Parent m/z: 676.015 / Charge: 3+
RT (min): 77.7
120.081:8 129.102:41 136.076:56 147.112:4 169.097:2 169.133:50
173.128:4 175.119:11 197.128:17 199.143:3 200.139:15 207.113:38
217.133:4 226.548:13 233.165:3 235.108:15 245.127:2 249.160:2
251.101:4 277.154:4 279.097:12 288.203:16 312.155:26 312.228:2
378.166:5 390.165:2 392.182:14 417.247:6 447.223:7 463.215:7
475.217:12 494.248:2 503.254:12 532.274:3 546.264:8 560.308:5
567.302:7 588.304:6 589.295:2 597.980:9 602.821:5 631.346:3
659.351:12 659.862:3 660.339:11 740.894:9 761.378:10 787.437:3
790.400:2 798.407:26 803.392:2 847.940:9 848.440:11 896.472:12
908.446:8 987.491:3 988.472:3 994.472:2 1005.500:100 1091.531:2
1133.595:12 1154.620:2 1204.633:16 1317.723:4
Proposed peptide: YAPVDYLAKPFTQDELR
Match probability: 0.99
Mods: none; Formula: C94H140N22O28; Calculated mass: 2025.0207 Da; Matched intensity: 83%; Protein: Response regulator with CheY-like receiver, AAA-type ATPase, and DNA-binding domains (Ferpe_1955, H9UER1); Species: Fervidobacterium pennivorans; Residues the ladder does not order: Y1-A2
Fragment matches:
  175.119 y(1)
  288.203 y(2)
  417.247 y(3)
  532.274 y(4)
  660.339 y(5)
  761.378 y(6)
  908.446 y(7)
  1005.500 y(8)
  503.254 y(8)^2
  1133.595 y(9)
  567.302 y(9)^2
  1204.633 y(10)
  602.821 y(10)^2
  1317.723 y(11)
  740.894 y(12)^2
  798.407 y(13)^2
  847.940 y(14)^2
  896.472 y(15)^2
  597.980 y(15)^3
  235.108 b(2)
  987.491 y(8)-18
  988.472 y(8)-17
  494.248 y(8)-18^2
  207.113 a(2)
  169.097 int(AP)
  169.133 int(PV-28)
  197.128 int(PV)
  200.139 int(AK)
  217.133 int(PF-28)
  245.127 int(PF)
  249.160 int(YL-28)
  251.101 int(DY-28)
  277.154 int(YL)
  279.097 int(DY)
  312.155 int(PVD)
  378.166 int(VDY)
  392.182 int(DYL)
  463.215 int(DYLA)
  475.217 int(PVDY)
  588.304 int(PVDYL)
  120.081 immonium F
  136.076 immonium Y
  848.440 y(14)^2 M+1

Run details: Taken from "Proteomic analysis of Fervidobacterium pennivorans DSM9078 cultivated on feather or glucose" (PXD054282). Taxonomy: Fervidobacterium pennivorans DSM 9078. Sample conditions: strain: DSM 9078; genome: CP003260. Digestion protease: trypsin. Recorded on Orbitrap Exploris 480.